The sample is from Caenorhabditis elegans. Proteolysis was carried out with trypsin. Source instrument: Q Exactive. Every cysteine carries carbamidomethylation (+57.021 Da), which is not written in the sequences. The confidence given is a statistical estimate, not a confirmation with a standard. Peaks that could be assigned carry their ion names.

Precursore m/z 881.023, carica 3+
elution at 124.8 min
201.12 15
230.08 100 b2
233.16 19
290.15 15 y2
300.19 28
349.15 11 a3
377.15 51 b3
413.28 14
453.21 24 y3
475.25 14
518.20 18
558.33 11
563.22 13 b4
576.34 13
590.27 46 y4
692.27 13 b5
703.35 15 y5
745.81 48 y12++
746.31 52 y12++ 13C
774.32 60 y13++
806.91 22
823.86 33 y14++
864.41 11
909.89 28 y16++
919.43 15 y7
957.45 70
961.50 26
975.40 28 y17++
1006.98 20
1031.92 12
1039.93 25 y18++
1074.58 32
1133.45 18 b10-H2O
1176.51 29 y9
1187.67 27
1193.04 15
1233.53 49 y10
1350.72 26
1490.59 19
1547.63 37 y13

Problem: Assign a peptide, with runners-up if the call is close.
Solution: DNFWEMGDVGPCGPCSEIHYDR [very strong, 99%]

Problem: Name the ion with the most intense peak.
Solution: The signal at m/z 230.08 is annotated b2: the first 2 residues (DN), charge 1+.